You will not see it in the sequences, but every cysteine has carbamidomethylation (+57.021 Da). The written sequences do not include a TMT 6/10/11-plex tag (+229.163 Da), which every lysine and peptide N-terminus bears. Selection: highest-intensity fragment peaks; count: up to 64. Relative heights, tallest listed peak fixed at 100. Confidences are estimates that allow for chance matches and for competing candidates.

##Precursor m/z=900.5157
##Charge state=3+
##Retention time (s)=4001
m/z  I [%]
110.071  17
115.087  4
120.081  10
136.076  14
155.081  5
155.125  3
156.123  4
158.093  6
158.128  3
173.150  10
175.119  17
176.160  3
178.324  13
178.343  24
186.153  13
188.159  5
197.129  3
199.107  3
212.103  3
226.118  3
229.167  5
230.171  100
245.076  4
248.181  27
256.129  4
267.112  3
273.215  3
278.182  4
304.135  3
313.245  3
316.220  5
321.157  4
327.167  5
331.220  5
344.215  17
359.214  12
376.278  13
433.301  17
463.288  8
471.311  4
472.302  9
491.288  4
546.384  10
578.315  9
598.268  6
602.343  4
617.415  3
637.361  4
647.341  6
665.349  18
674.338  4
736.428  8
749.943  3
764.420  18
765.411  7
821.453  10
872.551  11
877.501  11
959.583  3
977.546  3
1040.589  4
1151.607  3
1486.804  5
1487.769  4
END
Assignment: NFSSVLYKEDVSPGTAIGK (prob. 99%)
Calculated monoisotopic mass: 2698.5150 Da; Bonds covered: 13 of 18; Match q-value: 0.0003; Protein match: Nebulin (NEB, P20929); Location: 7849-7867; Observed mass: 2698.525 Da
Peaks accounted for: 120.081 -> imm(F), 136.076 -> imm(Y), 230.171 -> intact tag, 256.129 -> int PGT, 316.220 -> a(1), 327.167 -> int PGTA, 344.215 -> b(1), 376.278 -> y(1), 433.301 -> y(2), 463.288 -> a(2), 491.288 -> b(2), 546.384 -> y(3), 578.315 -> b(3), 602.343 -> int KED, 617.415 -> y(4), 647.341 -> b(4)-H2O, 665.349 -> b(4), 736.428 -> a(5), 764.420 -> b(5), 821.453 -> b(10)++, 872.551 -> y(7), 877.501 -> b(6), 959.583 -> y(8)

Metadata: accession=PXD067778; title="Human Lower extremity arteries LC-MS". Material from Homo sapiens was analysed. Sample conditions: material: lower extremity artery. Proteins were digested with trypsin. Acquisition: HCD on TripleTOF 5600.